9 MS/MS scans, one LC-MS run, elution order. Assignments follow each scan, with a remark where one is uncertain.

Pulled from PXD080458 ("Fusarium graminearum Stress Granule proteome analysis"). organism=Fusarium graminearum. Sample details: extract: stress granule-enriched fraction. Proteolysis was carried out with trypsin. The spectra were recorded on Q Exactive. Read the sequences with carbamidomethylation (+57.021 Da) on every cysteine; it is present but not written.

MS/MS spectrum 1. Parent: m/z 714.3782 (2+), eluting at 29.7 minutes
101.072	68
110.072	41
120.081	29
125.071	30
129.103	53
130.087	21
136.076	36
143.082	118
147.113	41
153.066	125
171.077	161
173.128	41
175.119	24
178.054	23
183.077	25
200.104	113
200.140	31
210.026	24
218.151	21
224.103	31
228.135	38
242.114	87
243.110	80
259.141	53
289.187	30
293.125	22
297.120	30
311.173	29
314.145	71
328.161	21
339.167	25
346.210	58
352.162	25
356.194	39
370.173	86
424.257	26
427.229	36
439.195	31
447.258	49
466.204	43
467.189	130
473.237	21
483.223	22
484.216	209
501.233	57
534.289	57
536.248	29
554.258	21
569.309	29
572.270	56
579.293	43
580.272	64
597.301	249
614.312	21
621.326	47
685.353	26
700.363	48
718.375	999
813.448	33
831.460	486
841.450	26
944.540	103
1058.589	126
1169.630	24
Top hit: [Acetyl]-GAAQNIIPSSTGAAK
Estimated confidence: low, 55%
Could also be: anything else - low, 45%
Fragment annotation: imm(Q) at 101.07, y1-18 at 129.10, y1-17 at 130.09, a2 at 143.08, y1 at 147.11, b2-18 at 153.07, b2 at 171.08, internal AQ at 200.10, y2-18 at 200.14, y2 at 218.15, b3-18 at 224.10, internal NI at 228.14, b3 at 242.11, internal QN at 243.11, y3 at 289.19, internal AQN at 314.15, y4 at 346.21, b4-18 at 352.16, internal QNI at 356.19, b4 at 370.17, internal AQNI at 427.23, y5 at 447.26, b5-18 at 466.20, b5-17 at 467.19, b5 at 484.22, internal PSSTGA at 501.23, y6 at 534.29, a6 at 569.31, b6-18 at 579.29, b6-17 at 580.27, b6 at 597.30, y7 at 621.33, y8-18 at 700.36, y8 at 718.38, y9-18 at 813.45, y9 at 831.46, y10 at 944.54, y11 at 1058.59, y12-17 at 1169.63

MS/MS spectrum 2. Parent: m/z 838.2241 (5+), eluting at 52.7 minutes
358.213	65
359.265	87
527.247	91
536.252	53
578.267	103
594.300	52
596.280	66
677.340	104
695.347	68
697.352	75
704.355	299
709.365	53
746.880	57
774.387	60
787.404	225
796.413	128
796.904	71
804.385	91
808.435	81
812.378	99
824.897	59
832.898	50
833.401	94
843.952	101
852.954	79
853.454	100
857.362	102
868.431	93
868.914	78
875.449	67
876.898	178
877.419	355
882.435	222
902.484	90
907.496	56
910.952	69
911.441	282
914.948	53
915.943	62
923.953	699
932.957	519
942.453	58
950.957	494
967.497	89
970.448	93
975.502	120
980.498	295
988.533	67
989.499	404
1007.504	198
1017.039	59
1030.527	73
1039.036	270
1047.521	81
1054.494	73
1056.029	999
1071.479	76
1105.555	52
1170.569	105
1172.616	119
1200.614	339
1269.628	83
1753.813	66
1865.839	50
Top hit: GTDPKDENITVVGGHSGVTIVPLFSQSNHPDLS[Formyl]SNAELVK
Estimated confidence: very low, 20%
Could also be: GTDPKDENITVVGGHSGVTIVPLFSQSNHPDLSS[Formyl]NAELVK - very low, 20%; anything else - low, 60%
Fragment annotation under the best match: internal PLF at 358.21, y3 at 359.27, b10-18(2+) at 527.25, b10(2+) at 536.25, internal PKDENI at 697.35, y19(3+) at 704.36, b16(2+) at 804.39, y15-18(2+) at 824.90, b17(2+) at 832.90, b17(2+)+i at 833.40, b8 at 857.36, y16-18(2+) at 868.43, y16-17(2+) at 868.91, y8 at 875.45, y16(2+) at 877.42, b18(2+) at 882.44, b19-18(2+) at 923.95, b19(2+) at 932.96, y17-17(2+) at 942.45, y17(2+) at 950.96, b9 at 970.45, b20-18(2+) at 980.50, y9 at 988.53, b20(2+) at 989.50, y18(2+) at 1007.50, b21-17(2+) at 1030.53, b21(2+) at 1039.04, y19-17(2+) at 1047.52, y19(2+) at 1056.03, b10 at 1071.48, y20(2+) at 1105.56, b11 at 1170.57, y11 at 1200.61, b12 at 1269.63, y16 at 1753.81

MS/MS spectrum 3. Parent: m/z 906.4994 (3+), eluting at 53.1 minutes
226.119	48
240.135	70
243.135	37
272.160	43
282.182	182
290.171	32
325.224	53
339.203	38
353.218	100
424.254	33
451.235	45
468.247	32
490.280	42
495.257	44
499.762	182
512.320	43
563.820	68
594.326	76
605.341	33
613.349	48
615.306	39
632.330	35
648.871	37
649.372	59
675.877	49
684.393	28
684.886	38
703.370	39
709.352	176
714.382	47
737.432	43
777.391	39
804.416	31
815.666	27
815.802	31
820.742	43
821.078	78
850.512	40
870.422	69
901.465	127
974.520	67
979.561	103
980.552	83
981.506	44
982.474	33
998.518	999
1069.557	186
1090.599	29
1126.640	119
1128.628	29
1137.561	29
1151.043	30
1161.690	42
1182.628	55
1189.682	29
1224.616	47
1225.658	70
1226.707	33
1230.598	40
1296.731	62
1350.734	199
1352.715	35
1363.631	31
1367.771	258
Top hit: KLVGNPQLEFVAAPALAPPTAQVDE[Methyl]K
Estimated confidence: fairly high, 90%
Mods: methylation on E25; Elemental formula: C124H201N31O37; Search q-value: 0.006
Fragment annotation: internal PQ at 226.12, internal AAP at 240.14, internal LE at 243.14, y2-18 at 272.16, internal PAL at 282.18, y2 at 290.17, internal PQL at 339.20, internal APAL at 353.22, y8(2+) at 451.24, internal PQLE at 468.25, b9(2+) at 490.28, internal PPTAQ at 495.26, y9(2+) at 499.76, b5 at 512.32, b10(2+) at 563.82, internal PPTAQV at 594.33, b11(2+) at 613.35, y5-17 at 615.31, y5 at 632.33, b12(2+) at 648.87, y13(2+) at 675.88, b13(2+) at 684.39, y6 at 703.37, internal PQLEFV at 714.38, b7 at 737.43, y7 at 804.42, b8 at 850.51, y8 at 901.47, b9 at 979.56, y9-17 at 981.51, y9 at 998.52, y10 at 1069.56, b10 at 1126.64, y11 at 1182.63, b12 at 1296.73, y13 at 1350.73, b13 at 1367.77

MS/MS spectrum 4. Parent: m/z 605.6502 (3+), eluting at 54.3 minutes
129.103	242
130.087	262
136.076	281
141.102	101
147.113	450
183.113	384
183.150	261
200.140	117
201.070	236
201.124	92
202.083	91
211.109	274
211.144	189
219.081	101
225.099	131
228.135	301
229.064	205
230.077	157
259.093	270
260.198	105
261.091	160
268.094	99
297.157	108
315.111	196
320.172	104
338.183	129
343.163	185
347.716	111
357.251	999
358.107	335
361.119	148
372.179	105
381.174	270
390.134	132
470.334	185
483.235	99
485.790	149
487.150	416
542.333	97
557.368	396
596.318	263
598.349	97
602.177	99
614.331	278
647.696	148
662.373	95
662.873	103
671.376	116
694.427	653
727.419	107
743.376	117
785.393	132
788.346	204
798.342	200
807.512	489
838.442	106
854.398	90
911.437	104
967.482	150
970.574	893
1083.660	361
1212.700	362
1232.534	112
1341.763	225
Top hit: INS[Formyl]MEEIYLHSLPIK
Estimated confidence: fairly high, 90%
Mods: formylation on S3; Elemental formula: C82H131N19O25S; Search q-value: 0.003
Fragment annotation: y1-18 at 129.10, y1-17 at 130.09, imm(Y) at 136.08, y1 at 147.11, internal SL-18 at 183.11, internal LP-28 at 183.15, a2 at 200.14, internal SL at 201.12, internal NS[Formyl]-28 at 202.08, b2-17 at 211.11, internal LP at 211.14, internal HS at 225.10, b2 at 228.14, internal NS[Formyl] at 230.08, internal EE at 259.09, y2 at 260.20, internal ME at 261.09, internal LHS-18 at 320.17, internal LHS at 338.18, b3 at 343.16, y6(2+) at 347.72, y3 at 357.25, internal NS[Formyl]M at 361.12, internal EEI at 372.18, internal MEE at 390.13, y4 at 470.33, y8(2+) at 485.79, y9(2+) at 542.33, y5 at 557.37, y11-18(2+) at 662.37, y11-18(2+)+i at 662.87, y11(2+) at 671.38, y6 at 694.43, y7 at 807.51, y8 at 970.57, y9 at 1083.66, y10 at 1212.70

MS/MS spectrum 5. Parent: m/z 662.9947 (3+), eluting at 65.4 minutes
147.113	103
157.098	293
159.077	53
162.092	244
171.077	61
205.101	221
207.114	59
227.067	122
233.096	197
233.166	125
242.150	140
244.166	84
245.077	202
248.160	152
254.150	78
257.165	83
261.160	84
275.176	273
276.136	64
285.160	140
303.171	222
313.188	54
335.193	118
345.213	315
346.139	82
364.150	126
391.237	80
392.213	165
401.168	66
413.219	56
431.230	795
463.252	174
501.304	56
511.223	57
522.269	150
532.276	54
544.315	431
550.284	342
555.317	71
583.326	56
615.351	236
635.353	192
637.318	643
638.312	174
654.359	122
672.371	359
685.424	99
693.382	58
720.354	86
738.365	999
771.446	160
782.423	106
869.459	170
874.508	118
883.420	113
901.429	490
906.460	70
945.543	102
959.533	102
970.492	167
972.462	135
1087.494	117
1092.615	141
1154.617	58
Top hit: [Acetyl]-FLQLAGVEDAYTSSAGSTK
Estimated confidence: fairly high, 90%
Mods: acetylation on the N-terminus; Elemental formula: C87H135N21O32; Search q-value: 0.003
Fragment annotation: y1 at 147.11, internal GV at 157.10, internal SA at 159.08, a1 at 162.09, internal ED-18 at 227.07, internal LQ at 242.15, internal ED at 245.08, y2 at 248.16, a2 at 275.18, b2-18 at 285.16, b2 at 303.17, internal QLA at 313.19, y3 at 335.19, y4 at 392.21, internal GVED at 401.17, b3-18 at 413.22, b3 at 431.23, y5 at 463.25, y6-18 at 532.28, b4 at 544.32, y6 at 550.28, b5 at 615.35, y7 at 637.32, b6-18 at 654.36, b6 at 672.37, y8-18 at 720.35, y8 at 738.37, b7 at 771.45, y9-18 at 883.42, y9 at 901.43, y10 at 972.46, y11 at 1087.49

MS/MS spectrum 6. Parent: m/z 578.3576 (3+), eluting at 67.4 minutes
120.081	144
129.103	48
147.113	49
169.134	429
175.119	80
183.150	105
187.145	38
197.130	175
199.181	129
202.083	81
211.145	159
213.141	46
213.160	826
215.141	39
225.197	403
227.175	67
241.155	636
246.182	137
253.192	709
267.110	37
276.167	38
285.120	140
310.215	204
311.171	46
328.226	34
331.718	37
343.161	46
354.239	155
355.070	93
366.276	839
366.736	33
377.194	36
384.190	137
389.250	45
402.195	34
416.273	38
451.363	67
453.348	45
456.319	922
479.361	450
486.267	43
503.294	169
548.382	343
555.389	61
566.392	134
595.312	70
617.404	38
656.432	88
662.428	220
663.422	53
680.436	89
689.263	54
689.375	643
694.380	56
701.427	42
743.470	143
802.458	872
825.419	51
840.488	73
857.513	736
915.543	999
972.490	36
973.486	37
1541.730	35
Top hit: [Delta:H(2)C(2)]-LLIISNPVNSTVPIVK
Estimated confidence: fairly high, 90%
Mods: an acetaldehyde adduct on the N-terminus; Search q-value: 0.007
Fragment annotation: y1-18 at 129.10, y1 at 147.11, internal PV-28 at 169.13, internal PI-28 at 183.15, internal PV at 197.13, internal LI-28 at 199.18, internal SN at 202.08, internal PI at 211.15, internal IV at 213.16, a2 at 225.20, internal LI at 227.18, y2 at 246.18, b2 at 253.19, internal VPI at 310.22, internal NPV at 311.17, b3 at 366.28, a4 at 451.36, y4 at 456.32, b4 at 479.36, b5-18 at 548.38, y5 at 555.39, b5 at 566.39, y6 at 656.43, b6-18 at 662.43, b6 at 680.44, y7 at 743.47, y8-17 at 840.49, y8 at 857.51

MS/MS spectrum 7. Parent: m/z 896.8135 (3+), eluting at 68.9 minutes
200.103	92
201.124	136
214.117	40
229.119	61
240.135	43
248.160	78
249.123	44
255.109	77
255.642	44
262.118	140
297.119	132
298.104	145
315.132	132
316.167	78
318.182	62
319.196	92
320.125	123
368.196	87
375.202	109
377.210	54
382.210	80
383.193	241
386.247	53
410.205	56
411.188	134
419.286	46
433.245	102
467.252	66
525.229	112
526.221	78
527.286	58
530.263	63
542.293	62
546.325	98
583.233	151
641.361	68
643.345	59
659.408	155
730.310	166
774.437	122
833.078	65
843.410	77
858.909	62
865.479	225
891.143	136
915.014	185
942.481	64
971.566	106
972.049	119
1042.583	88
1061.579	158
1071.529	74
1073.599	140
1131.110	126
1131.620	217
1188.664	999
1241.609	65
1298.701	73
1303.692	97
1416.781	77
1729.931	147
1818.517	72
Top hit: QADIDGFLVGGAS[Formyl]LKPAFVDIINATK
Estimated confidence: fairly high, 85%
Could also be: anything else - very low, 15%
Mods: formylation on S13; Elemental formula: C122H194N30O38; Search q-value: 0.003
Fragment annotation: b2 at 200.10, internal DI-28 at 201.12, internal VGG at 214.12, internal DI at 229.12, y2 at 248.16, b3-18 at 297.12, b3-17 at 298.10, b3 at 315.13, internal PAF at 316.17, internal GFL at 318.18, y3 at 319.20, internal DGF at 320.13, b4-18 at 410.21, b4-17 at 411.19, y4 at 433.25, b5-18 at 525.23, b5-17 at 526.22, internal PAFVD at 530.26, y5 at 546.33, b6-17 at 583.23, internal PAFVDI at 643.35, y6 at 659.41, b7-17 at 730.31, y7 at 774.44, y17(2+) at 865.48, parent-17(3+) at 891.14, y18(2+) at 915.01, y19(2+) at 971.57, y21(2+) at 1073.60, y22(2+) at 1131.11, y22(2+)+i at 1131.62, y11 at 1188.66, y17 at 1729.93

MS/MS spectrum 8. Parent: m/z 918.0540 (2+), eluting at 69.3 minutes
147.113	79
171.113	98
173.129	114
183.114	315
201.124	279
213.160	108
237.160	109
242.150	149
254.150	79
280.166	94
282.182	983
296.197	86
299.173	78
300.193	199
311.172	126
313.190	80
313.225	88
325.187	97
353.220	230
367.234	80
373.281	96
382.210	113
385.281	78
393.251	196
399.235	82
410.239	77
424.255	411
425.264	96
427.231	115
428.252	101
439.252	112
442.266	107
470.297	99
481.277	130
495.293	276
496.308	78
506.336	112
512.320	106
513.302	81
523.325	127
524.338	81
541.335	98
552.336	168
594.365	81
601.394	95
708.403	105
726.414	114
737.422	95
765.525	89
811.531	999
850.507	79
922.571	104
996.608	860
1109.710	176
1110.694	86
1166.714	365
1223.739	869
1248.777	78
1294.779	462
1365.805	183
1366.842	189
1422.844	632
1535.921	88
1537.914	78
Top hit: VTVLGAAGGIGQPLS[Formyl]LLLK
Estimated confidence: fairly high, 85%
Could also be: anything else - very low, 15%
Mods: formylation on S15; Elemental formula: C84H147N21O24; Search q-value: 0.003
Fragment annotation: y1 at 147.11, internal LG at 171.11, a2 at 173.13, b2-18 at 183.11, b2 at 201.12, internal VL at 213.16, internal LGA at 242.15, b3-18 at 282.18, internal IGQ at 299.17, b3 at 300.19, internal LGAA at 313.19, y3 at 373.28, b5 at 470.30, b6-18 at 523.33, b6 at 541.34, internal PLS[Formyl]LL at 552.34, b7-18 at 594.37, y5 at 601.39, b9-18 at 708.40, b9 at 726.41, y7 at 811.53, y8-17 at 922.57, y9 at 996.61, y11 at 1166.71, y12 at 1223.74, y13 at 1294.78, y14 at 1365.81, y15 at 1422.84, y16 at 1535.92

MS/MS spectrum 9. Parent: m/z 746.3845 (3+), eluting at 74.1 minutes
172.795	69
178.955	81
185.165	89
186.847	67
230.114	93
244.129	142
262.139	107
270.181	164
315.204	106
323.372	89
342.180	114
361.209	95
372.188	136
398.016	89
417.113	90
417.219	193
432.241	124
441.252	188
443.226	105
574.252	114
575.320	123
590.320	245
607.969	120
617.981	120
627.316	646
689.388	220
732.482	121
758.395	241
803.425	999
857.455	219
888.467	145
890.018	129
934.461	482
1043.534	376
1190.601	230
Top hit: VLGM[Oxidation]PPFVADFLMGGVSAAVS[Formyl]K
Estimated confidence: fairly high, 90%
Mods: oxidation on M4 and formylation on S21; Elemental formula: C102H161N23O29S2; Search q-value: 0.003
Fragment annotation: a2 at 185.17, internal SAA at 230.11, y2-18 at 244.13, y2 at 262.14, b3 at 270.18, internal PPF at 342.18, y3 at 361.21, b4 at 417.22, y4 at 432.24, internal PPFV at 441.25, y6 at 590.32, internal PPFVAD at 627.32, y7 at 689.39, b7 at 758.40, y9 at 803.43, b8 at 857.46, y10 at 934.46, b10 at 1043.53, b11 at 1190.60